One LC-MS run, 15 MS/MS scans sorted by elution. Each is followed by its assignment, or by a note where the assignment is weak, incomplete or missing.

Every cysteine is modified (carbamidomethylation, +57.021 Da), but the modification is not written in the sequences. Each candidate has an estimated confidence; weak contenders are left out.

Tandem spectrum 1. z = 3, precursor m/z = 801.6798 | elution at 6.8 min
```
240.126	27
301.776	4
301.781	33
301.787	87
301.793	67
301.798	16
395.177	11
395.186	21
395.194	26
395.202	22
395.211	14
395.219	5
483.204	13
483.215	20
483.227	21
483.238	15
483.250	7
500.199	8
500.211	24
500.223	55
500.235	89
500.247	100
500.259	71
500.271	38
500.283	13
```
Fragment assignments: 395.19 (y3), 500.25 (b5), 483.22 (b5-NH3)
Top candidate: AGEKNPDDEDDHEKLDAETM[Oxidation]K
Confidence: 60%
Measured neutral mass: 2402.018 Da

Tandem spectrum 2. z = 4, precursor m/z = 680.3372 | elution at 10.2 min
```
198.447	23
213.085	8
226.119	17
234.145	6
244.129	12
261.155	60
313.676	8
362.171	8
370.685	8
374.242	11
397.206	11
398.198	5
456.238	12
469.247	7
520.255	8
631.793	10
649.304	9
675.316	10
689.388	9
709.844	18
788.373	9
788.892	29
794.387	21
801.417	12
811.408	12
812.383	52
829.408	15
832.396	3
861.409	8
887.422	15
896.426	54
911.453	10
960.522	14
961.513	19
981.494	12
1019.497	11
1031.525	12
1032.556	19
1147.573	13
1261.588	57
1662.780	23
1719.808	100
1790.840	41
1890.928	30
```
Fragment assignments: 261.16 (y2), 374.24 (y3), 960.52 (y8), 1031.53 (y9), 1261.59 (y11), 788.37 (y15^2+), 1662.78 (y16), 1719.81 (y17), 1790.84 (y18), 811.41 (y24^3+), 829.41 (b8), 244.13 (y2-NH3), 887.42 (y18-NH3^2+), 213.09 (b2-NH3), 398.20 (b4-NH3), 370.69 (b7-H2O^2+), 812.38 (b8-NH3), 911.45 (b9-NH3), 456.24 (b9-NH3^2+), 981.49 (b10-H2O), 520.26 (b11-NH3^2+), 801.42 (a8)
Top candidate: QTGKQQSAVAGSGTGVDDASNKEQINK
Confidence: 90%
Monoisotopic mass: 2717.3216 Da; Intensity explained: 60%; Measured neutral mass: 2717.320 Da; Order taken from the database: Q1-G3, K4-A8, G13-V16, S20-Q24, N26-K27

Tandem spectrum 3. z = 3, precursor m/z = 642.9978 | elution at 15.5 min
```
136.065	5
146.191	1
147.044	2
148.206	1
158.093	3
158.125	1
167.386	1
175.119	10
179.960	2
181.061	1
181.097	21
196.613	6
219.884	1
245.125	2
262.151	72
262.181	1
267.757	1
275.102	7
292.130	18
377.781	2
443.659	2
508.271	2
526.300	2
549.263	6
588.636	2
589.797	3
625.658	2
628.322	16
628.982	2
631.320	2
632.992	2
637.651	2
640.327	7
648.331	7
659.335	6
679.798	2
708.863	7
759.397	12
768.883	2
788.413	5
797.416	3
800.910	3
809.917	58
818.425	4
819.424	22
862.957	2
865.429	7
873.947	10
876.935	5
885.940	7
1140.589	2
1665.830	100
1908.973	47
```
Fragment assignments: 175.12 (y1), 262.15 (y2), 549.26 (y5), 648.33 (y6), 508.27 (y9^2+), 589.80 (y10^2+), 818.43 (y14^2+), 292.13 (b2), 640.33 (b10^2+), 1665.83 (b14), 876.94 (b15^2+), 158.09 (y1-NH3), 245.13 (y2-NH3), 659.34 (y11-NH3^2+), 708.86 (y12-NH3^2+), 759.40 (y13-NH3^2+), 809.92 (y14-NH3^2+), 873.95 (y15-NH3^2+), 275.10 (b2-NH3), 631.32 (b10-H2O^2+)
Top candidate: YQTTVRYPNRVTGESR
Confidence: 90%
Monoisotopic mass: 1925.9708 Da; Intensity explained: 65%; Measured neutral mass: 1925.972 Da; Order taken from the database: Y1-Q2, T3-R6, P8-R10, T12-E14

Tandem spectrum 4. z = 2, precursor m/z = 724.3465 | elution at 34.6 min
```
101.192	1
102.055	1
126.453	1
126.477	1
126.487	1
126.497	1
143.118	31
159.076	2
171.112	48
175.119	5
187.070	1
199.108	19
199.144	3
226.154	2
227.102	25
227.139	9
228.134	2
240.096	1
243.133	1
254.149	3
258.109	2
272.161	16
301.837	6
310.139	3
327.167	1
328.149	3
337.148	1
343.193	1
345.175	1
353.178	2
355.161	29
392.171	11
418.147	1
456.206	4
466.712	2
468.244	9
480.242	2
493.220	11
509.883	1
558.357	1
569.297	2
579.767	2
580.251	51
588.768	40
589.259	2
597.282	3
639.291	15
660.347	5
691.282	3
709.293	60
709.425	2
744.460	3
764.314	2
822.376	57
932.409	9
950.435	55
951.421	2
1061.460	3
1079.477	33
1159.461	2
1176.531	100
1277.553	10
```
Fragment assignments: 175.12 (y1), 392.17 (y3), 493.22 (y4), 580.25 (y5), 709.29 (y6), 822.38 (y7), 950.44 (y8), 1079.48 (y9), 1176.53 (y10), 588.77 (y10^2+), 639.29 (y11^2+), 171.11 (b2), 272.16 (b3), 691.28 (y6-H2O), 466.71 (y8-H2O^2+), 1061.46 (y9-H2O), 579.77 (y10-H2O^2+), 254.15 (b3-H2O), 480.24 (b5-H2O), 143.12 (a2), 159.08 (int. TG), 199.11 (int. TP), 227.10 (int. PE), 240.10 (int. EQ-H2O), 243.13 (int. LE), 258.11 (int. EQ), 310.14 (int. TPE-H2O), 328.15 (int. TPE), 337.15 (int. PEQ-H2O), 355.16 (int. PEQ), 456.21 (int. TPEQ), 468.24 (int. PEQL), 102.06 (E immonium)
Top candidate: GITPEQLESTGCR
Confidence: 99%
Monoisotopic mass: 1446.6773 Da; Intensity explained: 89%; Measured neutral mass: 1446.678 Da; Order taken from the database: G1-I2, G11-C12

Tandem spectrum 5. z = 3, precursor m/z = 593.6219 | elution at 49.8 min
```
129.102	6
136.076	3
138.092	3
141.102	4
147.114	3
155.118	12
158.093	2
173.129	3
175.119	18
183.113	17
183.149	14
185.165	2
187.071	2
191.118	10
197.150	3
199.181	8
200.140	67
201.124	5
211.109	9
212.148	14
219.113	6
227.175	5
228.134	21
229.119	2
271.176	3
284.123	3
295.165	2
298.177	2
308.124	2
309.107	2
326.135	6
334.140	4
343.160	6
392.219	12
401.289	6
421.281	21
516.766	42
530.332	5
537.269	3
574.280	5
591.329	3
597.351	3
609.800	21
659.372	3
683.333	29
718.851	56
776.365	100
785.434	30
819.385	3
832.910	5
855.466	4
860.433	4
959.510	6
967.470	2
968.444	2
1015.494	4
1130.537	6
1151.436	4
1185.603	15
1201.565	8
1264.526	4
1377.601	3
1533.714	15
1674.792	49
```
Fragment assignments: 175.12 (y1), 401.29 (y3), 530.33 (y4), 659.37 (y5), 516.77 (y8^2+), 574.28 (y9^2+), 609.80 (y10^2+), 683.33 (y11^2+), 718.85 (y12^2+), 776.37 (y13^2+), 832.91 (y14^2+), 228.13 (b2), 343.16 (b3), 158.09 (y1-NH3), 271.18 (y2-NH3), 855.47 (y7-NH3), 1015.49 (y8-NH3), 1130.54 (y9-NH3), 1201.57 (y10-NH3), 1533.71 (y13-H2O), 211.11 (b2-NH3), 326.14 (b3-NH3), 200.14 (a2), 187.07 (int. DA), 191.12 (int. AF-CO), 199.18 (int. LI-CO), 201.12 (int. LD-CO), 219.11 (int. AF), 227.18 (int. LI), 229.12 (int. LD), 334.14 (int. DAF)
Top candidate: NLDAFADCGREELIR
Confidence: 99%
Monoisotopic mass: 1777.8417 Da; Intensity explained: 65%; Measured neutral mass: 1777.844 Da; Order taken from the database: C8-R10

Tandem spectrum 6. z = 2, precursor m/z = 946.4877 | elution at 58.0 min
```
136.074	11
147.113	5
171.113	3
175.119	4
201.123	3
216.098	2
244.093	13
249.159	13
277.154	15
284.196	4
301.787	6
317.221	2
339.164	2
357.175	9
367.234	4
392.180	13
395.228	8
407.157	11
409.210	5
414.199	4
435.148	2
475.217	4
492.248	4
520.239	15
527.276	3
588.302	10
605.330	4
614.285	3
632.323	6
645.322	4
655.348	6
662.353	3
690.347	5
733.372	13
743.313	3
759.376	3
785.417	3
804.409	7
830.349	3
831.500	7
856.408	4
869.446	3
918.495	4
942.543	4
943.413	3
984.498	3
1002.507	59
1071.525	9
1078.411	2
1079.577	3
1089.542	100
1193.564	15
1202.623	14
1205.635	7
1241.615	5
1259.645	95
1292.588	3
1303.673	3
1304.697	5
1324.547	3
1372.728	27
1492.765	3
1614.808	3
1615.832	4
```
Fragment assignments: 147.11 (y1), 632.32 (y5), 733.37 (y6), 804.41 (y7), 1002.51 (y9), 1089.54 (y10), 1202.62 (y11), 1259.65 (y12), 1372.73 (y13), 277.15 (b2), 392.18 (b3), 520.24 (b4), 690.35 (b6), 984.50 (y9-H2O), 785.42 (b7-H2O), 1071.53 (b10-NH3), 249.16 (a2), 492.25 (a4), 662.35 (a6), 171.11 (int. LG), 201.12 (int. IS), 216.10 (int. DQ-CO), 244.09 (int. DQ), 284.20 (int. LGI), 357.18 (int. DQL), 407.16 (int. YDQ), 414.20 (int. DQLG), 136.07 (Y immonium)
Top candidate: LYDQLGISPTATQDEIK
Confidence: 99%
Monoisotopic mass: 1890.9575 Da; Intensity explained: 75%; Measured neutral mass: 1890.961 Da; Order taken from the database: L1-Y2, P9-T10, Q13-I16

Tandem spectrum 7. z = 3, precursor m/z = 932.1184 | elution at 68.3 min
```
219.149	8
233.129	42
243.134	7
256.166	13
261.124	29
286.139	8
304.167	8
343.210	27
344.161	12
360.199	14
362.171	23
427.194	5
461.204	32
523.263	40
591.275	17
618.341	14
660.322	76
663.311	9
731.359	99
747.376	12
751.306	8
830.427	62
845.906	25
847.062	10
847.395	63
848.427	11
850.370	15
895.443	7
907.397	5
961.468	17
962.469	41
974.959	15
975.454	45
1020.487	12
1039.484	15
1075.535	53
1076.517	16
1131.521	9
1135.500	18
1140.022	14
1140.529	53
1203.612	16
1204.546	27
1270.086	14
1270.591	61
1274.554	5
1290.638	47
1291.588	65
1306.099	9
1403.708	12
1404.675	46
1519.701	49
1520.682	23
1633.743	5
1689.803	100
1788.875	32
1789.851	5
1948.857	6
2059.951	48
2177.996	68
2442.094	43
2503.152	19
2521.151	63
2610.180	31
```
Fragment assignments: 360.20 (y3), 523.26 (y4), 660.32 (y5), 731.36 (y6), 830.43 (y7), 961.47 (y8), 1204.55 (y10), 1291.59 (y11), 1404.68 (y12), 1519.70 (y13), 1689.80 (y15), 1788.88 (y16), 974.96 (y17^2+), 2178.00 (y19), 1140.02 (y20^2+), 2442.09 (y21), 1270.09 (y22^2+), 847.06 (y22^3+), 2610.18 (y23), 256.17 (b3), 1274.55 (y11-NH3), 2059.95 (y18-NH3), 1131.52 (y20-NH3^2+), 2521.15 (y22-H2O), 233.13 (int. PY-CO), 261.12 (int. PY), 286.14 (int. GID), 344.16 (int. PYT-H2O), 362.17 (int. PYT), 591.28 (int. PYTTQ), 751.31 (int. PYTTQC)
Top candidate: ALAPYTTQCVGIDLSENMVAHYNAR
Confidence: 99%
Monoisotopic mass: 2793.3214 Da; Intensity explained: 61%; Measured neutral mass: 2793.333 Da; Order taken from the database: A1-L2, T7-Q8, G11-I12, E16-N17, N23-R25

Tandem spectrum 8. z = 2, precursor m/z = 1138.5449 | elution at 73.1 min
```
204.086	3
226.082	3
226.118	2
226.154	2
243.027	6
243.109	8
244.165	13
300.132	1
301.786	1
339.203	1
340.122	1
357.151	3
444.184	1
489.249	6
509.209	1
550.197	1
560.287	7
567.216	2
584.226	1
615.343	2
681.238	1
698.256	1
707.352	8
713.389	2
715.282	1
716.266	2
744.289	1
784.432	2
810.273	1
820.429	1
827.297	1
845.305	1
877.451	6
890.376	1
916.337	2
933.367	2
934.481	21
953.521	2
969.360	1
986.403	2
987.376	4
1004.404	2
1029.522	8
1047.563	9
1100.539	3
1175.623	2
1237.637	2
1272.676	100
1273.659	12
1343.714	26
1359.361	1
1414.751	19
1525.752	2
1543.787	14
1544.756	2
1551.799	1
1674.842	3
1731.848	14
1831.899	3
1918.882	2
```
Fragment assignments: 244.17 (y2), 489.25 (y5), 560.29 (y6), 707.35 (y7), 820.43 (y8), 877.45 (y9), 934.48 (y10), 1047.56 (y11), 1175.62 (y12), 1272.68 (y13), 1343.71 (y14), 1414.75 (y15), 1543.79 (y16), 1674.84 (y17), 1731.85 (y18), 243.11 (b2), 300.13 (b3), 357.15 (b4), 444.18 (b5), 933.37 (b10), 1004.40 (b11), 226.15 (y2-H2O), 226.08 (b2-NH3), 340.12 (b4-NH3), 715.28 (b8-H2O), 716.27 (b8-NH3), 845.31 (b9-NH3), 916.34 (b10-NH3), 986.40 (b11-H2O), 987.38 (b11-NH3), 226.12 (int. PQ), 339.20 (int. PQL)
Top candidate: NQGGSTGMEAAPQLGGLFAGGMPK
Confidence: 99%
Monoisotopic mass: 2275.0725 Da; Intensity explained: 81%; Measured neutral mass: 2275.075 Da; Order taken from the database: N1-Q2, G20-M22, P23-K24

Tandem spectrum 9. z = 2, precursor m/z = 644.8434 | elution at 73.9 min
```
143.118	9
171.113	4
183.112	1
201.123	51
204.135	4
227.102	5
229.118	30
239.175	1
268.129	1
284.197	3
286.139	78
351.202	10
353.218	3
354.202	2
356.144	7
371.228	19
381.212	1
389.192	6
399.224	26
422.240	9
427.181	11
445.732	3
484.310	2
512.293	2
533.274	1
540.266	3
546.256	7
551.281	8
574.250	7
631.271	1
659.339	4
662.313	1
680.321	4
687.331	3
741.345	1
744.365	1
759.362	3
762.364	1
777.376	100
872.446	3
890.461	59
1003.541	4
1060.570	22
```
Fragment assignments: 204.14 (y2), 351.20 (y3), 422.24 (y4), 551.28 (y5), 680.32 (y6), 777.38 (y7), 389.19 (y7^2+), 890.46 (y8), 445.73 (y8^2+), 1003.54 (y9), 1060.57 (y10), 229.12 (b2), 286.14 (b3), 399.22 (b4), 533.27 (y5-H2O), 662.31 (y6-H2O), 759.36 (y7-H2O), 872.45 (y8-H2O), 268.13 (b3-H2O), 381.21 (b4-H2O), 201.12 (a2), 371.23 (a4), 143.12 (int. LG-CO), 171.11 (int. LG), 227.10 (int. PE), 284.20 (int. LGI), 356.14 (int. PEE), 427.18 (int. PEEA), 574.25 (int. PEEAF), 631.27 (int. PEEAFG)
Top candidate: DLGILPEEAFGK
Confidence: 99%
Monoisotopic mass: 1287.6711 Da; Intensity explained: 94%; Measured neutral mass: 1287.672 Da; Order taken from the database: D1-L2, G11-K12

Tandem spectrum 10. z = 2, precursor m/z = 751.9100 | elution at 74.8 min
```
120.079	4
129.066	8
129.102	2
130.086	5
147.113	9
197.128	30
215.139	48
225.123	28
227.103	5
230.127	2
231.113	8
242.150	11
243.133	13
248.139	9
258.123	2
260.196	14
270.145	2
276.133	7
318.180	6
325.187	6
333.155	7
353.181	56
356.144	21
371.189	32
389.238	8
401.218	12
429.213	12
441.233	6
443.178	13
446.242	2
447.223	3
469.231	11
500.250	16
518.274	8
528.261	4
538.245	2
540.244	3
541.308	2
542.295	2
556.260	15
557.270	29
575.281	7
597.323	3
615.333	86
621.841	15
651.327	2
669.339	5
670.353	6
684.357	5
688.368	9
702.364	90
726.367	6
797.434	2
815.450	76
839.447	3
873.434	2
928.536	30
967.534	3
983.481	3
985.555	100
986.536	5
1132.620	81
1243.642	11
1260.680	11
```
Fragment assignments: 147.11 (y1), 260.20 (y2), 389.24 (y3), 615.33 (y5), 702.36 (y6), 815.45 (y7), 928.54 (y8), 985.56 (y9), 1132.62 (y10), 1260.68 (y11), 243.13 (b2), 371.19 (b3), 575.28 (b5), 688.37 (b6), 129.10 (y1-H2O), 130.09 (y1-NH3), 597.32 (y5-H2O), 684.36 (y6-H2O), 797.43 (y7-H2O), 621.84 (y11-H2O^2+), 225.12 (b2-H2O), 353.18 (b3-H2O), 500.25 (b4-H2O), 557.27 (b5-H2O), 670.35 (b6-H2O), 215.14 (a2), 227.10 (int. PE), 242.15 (int. IQ), 248.14 (int. QF-CO), 276.13 (int. QF), 318.18 (int. FGL), 333.16 (int. QFG), 356.14 (int. PEE), 443.18 (int. SPEE), 446.24 (int. IQFG), 469.23 (int. PEEI), 120.08 (F immonium)
Top candidate: EIQFGLLSPEEIK
Confidence: 99%
Monoisotopic mass: 1501.8028 Da; Intensity explained: 84%; Measured neutral mass: 1501.805 Da; Order taken from the database: E1-I2, P9-E10

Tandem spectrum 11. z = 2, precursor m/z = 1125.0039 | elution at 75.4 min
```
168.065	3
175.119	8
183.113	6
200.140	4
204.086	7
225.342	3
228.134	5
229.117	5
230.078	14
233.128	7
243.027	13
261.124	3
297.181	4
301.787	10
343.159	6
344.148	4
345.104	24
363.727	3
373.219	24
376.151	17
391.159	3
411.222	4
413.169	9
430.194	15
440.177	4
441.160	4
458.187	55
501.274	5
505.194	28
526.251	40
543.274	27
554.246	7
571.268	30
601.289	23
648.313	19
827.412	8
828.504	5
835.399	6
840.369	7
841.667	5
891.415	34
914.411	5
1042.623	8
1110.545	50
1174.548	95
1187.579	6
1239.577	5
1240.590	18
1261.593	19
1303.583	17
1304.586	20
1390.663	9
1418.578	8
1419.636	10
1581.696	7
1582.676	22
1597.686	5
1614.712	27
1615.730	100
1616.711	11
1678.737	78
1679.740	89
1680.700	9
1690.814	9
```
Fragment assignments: 175.12 (y1), 373.22 (y3), 501.27 (y4), 648.31 (y5), 891.42 (y7), 1174.55 (y9), 1303.58 (y10), 1581.70 (y12), 1678.74 (y13), 229.12 (b2), 344.15 (b3), 458.19 (b4), 571.27 (b5), 827.41 (y7-CH4SO), 1110.55 (y9-CH4SO), 440.18 (b4-H2O), 441.16 (b4-NH3), 554.25 (b5-NH3), 430.19 (a4), 543.27 (a5), 343.16 (int. DNL), 345.10 (int. DDN), 376.15 (int. PYD), 505.19 (int. PYDE), 1304.59 (y10 isotope), 1679.74 (y13 isotope)
Top candidate: LDDNLPYDEPWGWM[Oxidation]QPTR
Confidence: 99%
Monoisotopic mass: 2247.9895 Da; Intensity explained: 60%; Measured neutral mass: 2247.993 Da; Order taken from the database: L1-D2, Y7-D8, P10-W11, G12-W13, P16-T17

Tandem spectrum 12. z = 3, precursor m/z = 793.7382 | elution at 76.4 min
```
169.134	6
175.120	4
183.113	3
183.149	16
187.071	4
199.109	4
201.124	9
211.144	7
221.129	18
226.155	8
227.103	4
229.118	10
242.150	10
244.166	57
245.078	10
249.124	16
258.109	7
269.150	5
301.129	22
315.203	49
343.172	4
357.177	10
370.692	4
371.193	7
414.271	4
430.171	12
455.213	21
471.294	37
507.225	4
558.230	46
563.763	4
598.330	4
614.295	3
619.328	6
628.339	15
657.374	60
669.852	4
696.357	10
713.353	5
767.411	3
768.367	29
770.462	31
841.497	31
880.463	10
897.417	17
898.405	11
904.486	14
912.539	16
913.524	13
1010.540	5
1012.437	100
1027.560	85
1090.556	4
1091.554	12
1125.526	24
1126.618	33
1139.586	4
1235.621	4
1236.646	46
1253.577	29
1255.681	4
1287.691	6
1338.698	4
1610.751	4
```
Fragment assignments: 244.17 (y2), 315.20 (y3), 414.27 (y4), 471.29 (y5), 657.37 (y6), 770.46 (y7), 841.50 (y8), 912.54 (y9), 1027.56 (y10), 1126.62 (y11), 301.13 (b2), 430.17 (b3), 558.23 (b4), 768.37 (b6), 897.42 (b7), 1012.44 (b8), 1125.53 (b9), 1253.58 (b10), 226.16 (y2-H2O), 1010.54 (y10-NH3), 619.33 (y12-NH3^2+), 183.15 (int. PI-CO), 187.07 (int. DA), 201.12 (int. DL-CO), 211.14 (int. PI), 229.12 (int. DL), 242.15 (int. LQ), 245.08 (int. ED), 258.11 (int. EQ), 357.18 (int. DLQ), 371.19 (int. DAAL), 455.21 (int. PIED), 696.36 (int. PIEDLQ)
Top candidate: YHEQPIEDLQVDAALWGVAPK
Confidence: 99%
Monoisotopic mass: 2378.1907 Da; Intensity explained: 77%; Measured neutral mass: 2378.193 Da; Order taken from the database: Y1-H2, P5-I6, P20-K21

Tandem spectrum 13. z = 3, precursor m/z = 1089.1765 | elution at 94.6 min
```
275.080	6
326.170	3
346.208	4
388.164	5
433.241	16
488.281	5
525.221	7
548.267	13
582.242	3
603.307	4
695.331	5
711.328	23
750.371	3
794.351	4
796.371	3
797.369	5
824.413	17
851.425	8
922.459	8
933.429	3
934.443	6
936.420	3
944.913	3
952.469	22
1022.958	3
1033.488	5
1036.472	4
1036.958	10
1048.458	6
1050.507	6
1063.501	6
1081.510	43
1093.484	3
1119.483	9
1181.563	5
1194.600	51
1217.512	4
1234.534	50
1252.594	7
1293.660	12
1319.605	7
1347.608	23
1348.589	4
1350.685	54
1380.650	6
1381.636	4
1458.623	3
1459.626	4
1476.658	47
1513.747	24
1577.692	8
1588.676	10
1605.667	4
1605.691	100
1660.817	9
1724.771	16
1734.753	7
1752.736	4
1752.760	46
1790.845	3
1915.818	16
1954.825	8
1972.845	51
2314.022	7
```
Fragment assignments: 346.21 (y4), 433.24 (y5), 548.27 (y6), 711.33 (y7), 824.41 (y8), 952.47 (y9), 1081.51 (y10), 1194.60 (y11), 1293.66 (y12), 1350.69 (y13), 1513.75 (y14), 1660.82 (y15), 275.08 (b2), 388.16 (b3), 525.22 (b4), 582.24 (b5), 695.33 (b6), 796.37 (b7), 933.43 (b8), 1048.46 (b9), 1119.48 (b10), 1234.53 (b11), 1347.61 (b12), 1476.66 (b13), 1605.69 (b14), 1752.76 (b15), 1915.82 (b16), 1972.85 (b17), 1036.47 (b18^2+), 2314.02 (b20), 1063.50 (y10-H2O), 1217.51 (b11-NH3), 1458.62 (b13-H2O), 1459.63 (b13-NH3), 1588.68 (b14-NH3), 794.35 (b14-H2O^2+), 1734.75 (b15-H2O), 1954.83 (b17-H2O), 1319.61 (a12), 1577.69 (a14), 1724.77 (a15)
Top candidate: NCLHGLTHDADLEEFYGVLEQLYDSGAAK
Confidence: 99%
Monoisotopic mass: 3264.5034 Da; Intensity explained: 87%; Measured neutral mass: 3264.508 Da; Order taken from the database: N1-C2, G26-K29

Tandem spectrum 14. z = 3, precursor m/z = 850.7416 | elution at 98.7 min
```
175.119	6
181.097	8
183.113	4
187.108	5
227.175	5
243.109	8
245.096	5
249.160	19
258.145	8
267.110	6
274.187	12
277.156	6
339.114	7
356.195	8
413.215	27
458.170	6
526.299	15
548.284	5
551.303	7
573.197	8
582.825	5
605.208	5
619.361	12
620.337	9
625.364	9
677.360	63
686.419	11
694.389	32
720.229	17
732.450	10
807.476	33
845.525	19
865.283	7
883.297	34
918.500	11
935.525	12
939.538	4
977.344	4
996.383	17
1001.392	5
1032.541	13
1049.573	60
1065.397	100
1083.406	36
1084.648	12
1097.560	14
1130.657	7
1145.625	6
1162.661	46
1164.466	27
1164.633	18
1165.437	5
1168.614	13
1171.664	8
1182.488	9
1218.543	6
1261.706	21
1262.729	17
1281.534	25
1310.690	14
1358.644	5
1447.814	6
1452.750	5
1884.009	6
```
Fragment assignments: 175.12 (y1), 619.36 (y5), 732.45 (y6), 845.53 (y7), 694.39 (y12^2+), 977.34 (b9)
Top candidate: SEGGECEEVVSEENGILISMLLR
Confidence: 90%
Monoisotopic mass: 2549.1989 Da; Intensity explained: 8%; Measured neutral mass: 2549.203 Da; Order taken from the database: S1-V9, V10-S11, E12-I16, S19-L22

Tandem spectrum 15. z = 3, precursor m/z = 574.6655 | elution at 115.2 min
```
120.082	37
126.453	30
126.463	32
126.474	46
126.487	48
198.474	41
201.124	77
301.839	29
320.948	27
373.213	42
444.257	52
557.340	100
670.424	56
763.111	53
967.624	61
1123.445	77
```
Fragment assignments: 373.21 (y3), 444.26 (y4), 557.34 (y5), 670.42 (y6), 967.62 (y9), 201.12 (a2)
Top candidate: DLDPSQVALLILAPTR
Confidence: 90%
Monoisotopic mass: 1720.9723 Da; Intensity explained: 48%; Measured neutral mass: 1720.975 Da; Order taken from the database: D1-V7, A8-L10, P14-R16

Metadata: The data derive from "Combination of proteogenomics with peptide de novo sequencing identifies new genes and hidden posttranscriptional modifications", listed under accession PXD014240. The sample was sourced from Sordaria macrospora. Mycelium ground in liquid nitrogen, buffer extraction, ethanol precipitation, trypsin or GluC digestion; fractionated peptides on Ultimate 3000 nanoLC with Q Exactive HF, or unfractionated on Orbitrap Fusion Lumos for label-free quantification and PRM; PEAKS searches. The sample: strain: R19027 (wild type); genotype: wild type; genome: PRJNA391581; material: mycelium; time: 7 days; medium: BMM liquid medium; method: trypsin digestion, pH 8. Protease: trypsin.